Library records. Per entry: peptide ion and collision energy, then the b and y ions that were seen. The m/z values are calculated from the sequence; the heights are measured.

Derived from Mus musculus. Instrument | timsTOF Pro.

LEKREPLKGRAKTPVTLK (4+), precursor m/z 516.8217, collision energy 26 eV
328.690;49.0 (b5++)
329.710;58.8 (y6++)
361.245;40.2 (y3)
377.216;54.9 (b6++)
460.313;64.7 (y4)
507.327;100.0 (y9++)
527.330;62.7 (b4)
557.366;60.8 (y5)
599.885;41.2 (y11++)
656.373;52.0 (b5)
656.427;10.8 (y12++)
703.933;53.9 (b12++)
704.954;68.6 (y13++)
753.425;17.7 (b6)
754.457;63.7 (b13++)
786.508;47.1 (y7)
802.983;56.9 (b14++)
852.518;58.8 (b15++)
857.545;44.1 (y8)
866.509;39.2 (b7)
903.041;64.7 (b16++)
994.604;22.5 (b8)

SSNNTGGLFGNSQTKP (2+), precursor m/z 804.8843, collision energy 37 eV
345.213;100.0 (y3)
403.157;64.8 (b4)
504.205;91.6 (b5)
560.304;97.2 (y5)
561.226;83.1 (b6)
674.347;32.4 (y6)
731.332;70.4 (b8)
731.368;53.5 (y7)
878.400;67.6 (b9)
878.437;29.6 (y8)
991.521;70.4 (y9)
1048.542;57.8 (y10)

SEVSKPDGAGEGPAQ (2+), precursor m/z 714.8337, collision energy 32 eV
315.166;100.0 (y3)
316.150;52.3 (b3)
372.188;91.9 (y4)
403.182;36.9 (b4)
501.230;39.6 (y5)
531.277;49.0 (b5)
558.252;43.6 (y6)
628.330;42.3 (b6)
629.289;36.9 (y7)
686.310;14.1 (y8)
743.357;33.5 (b7)
800.378;43.6 (b8)
801.337;44.3 (y9)
871.416;81.9 (b9)
898.390;96.0 (y10)
928.437;26.9 (b10)
1026.485;52.3 (y11)
1057.480;51.7 (b11)

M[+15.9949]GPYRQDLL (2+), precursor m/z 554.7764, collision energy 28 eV
302.117;15.6 (b3)
360.213;10.6 (y3)
465.180;16.5 (b4)
488.271;11.6 (y4)
621.281;15.6 (b5)
644.373;31.0 (y5)
749.340;10.5 (b6)
807.436;13.7 (y6)
864.367;100.0 (b7)
904.489;45.7 (y7)
961.510;25.5 (y8)
977.451;25.8 (b8)

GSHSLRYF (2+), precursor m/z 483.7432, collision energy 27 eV
369.152;29.4 (b4)
482.236;4.8 (b5)
485.251;51.3 (y3)
598.335;30.0 (y4)
638.337;14.4 (b6)
685.367;100.0 (y5)
801.400;34.2 (b7)
822.426;34.8 (y6)
909.458;23.0 (y7)

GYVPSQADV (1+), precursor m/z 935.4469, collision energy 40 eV
417.213;18.6 (b4)
432.209;21.0 (y4)
504.245;38.9 (b5)
519.241;12.0 (y5)
616.294;100.0 (y6)
632.304;18.9 (b6)
703.341;19.8 (b7)
715.362;28.7 (y7)
818.368;36.2 (b8)

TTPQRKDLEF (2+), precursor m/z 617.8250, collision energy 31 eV
295.129;39.7 (y2)
408.213;60.3 (y3)
584.315;24.7 (b5)
651.335;46.6 (y5)
712.410;21.9 (b6)
807.436;33.6 (y6)
827.437;45.9 (b7)
935.495;15.8 (y7)
940.521;24.7 (b8)
1032.547;100.0 (y8)
1069.564;19.2 (b9)

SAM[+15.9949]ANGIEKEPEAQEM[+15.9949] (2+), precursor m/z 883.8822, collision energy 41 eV
295.096;50.4 (y2)
306.112;58.7 (b3)
377.149;38.0 (b4)
423.154;25.6 (y3)
491.192;47.1 (b5)
494.192;86.8 (y4)
548.213;48.8 (b6)
623.234;41.3 (y5)
661.297;38.0 (b7)
720.287;100.0 (y6)
790.340;34.7 (b8)
849.329;51.2 (y7)
918.435;19.8 (b9)
977.424;60.4 (y8)
1047.478;47.9 (b10)

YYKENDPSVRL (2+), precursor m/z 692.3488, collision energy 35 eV
327.134;12.8 (b2)
387.271;25.2 (y3)
455.229;23.8 (b3)
474.303;25.2 (y4)
571.356;71.0 (y5)
584.271;28.6 (b4)
686.383;21.4 (y6)
698.314;11.4 (b5)
800.426;20.7 (y7)
813.341;100.0 (b6)
929.469;39.6 (y8)
1057.564;24.8 (y9)
1096.495;12.4 (b9)

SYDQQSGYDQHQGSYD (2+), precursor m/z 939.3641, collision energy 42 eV
366.130;80.2 (b3)
441.162;26.0 (y4)
494.188;100.0 (b4)
569.220;51.0 (y5)
622.247;72.9 (b5)
706.279;88.5 (y6)
709.279;68.8 (b6)
766.300;52.1 (b7)
834.338;52.1 (y7)
929.364;9.4 (b8)
949.365;92.7 (y8)
1044.391;22.9 (b9)

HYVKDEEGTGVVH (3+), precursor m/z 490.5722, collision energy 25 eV
301.130;48.1 (b2)
400.198;48.1 (b3)
411.235;93.3 (y4)
471.712;47.1 (y9++)
479.717;44.2 (b8++)
512.283;66.4 (y5)
558.751;47.1 (b10++)
569.304;65.4 (y6)
585.293;69.2 (y11++)
608.286;28.9 (b11++)
643.320;51.9 (b5)
657.820;61.5 (b12++)
666.825;100.0 (y12++)
698.347;28.9 (y7)
942.416;8.7 (y9)

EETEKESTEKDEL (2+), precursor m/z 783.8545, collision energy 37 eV
360.140;100.0 (b3)
489.183;49.4 (b4)
504.266;77.2 (y4)
633.309;46.8 (y5)
746.320;11.4 (b6)
934.400;11.4 (b8)
950.431;13.9 (y8)
1063.443;30.4 (b9)
1078.526;60.7 (y9)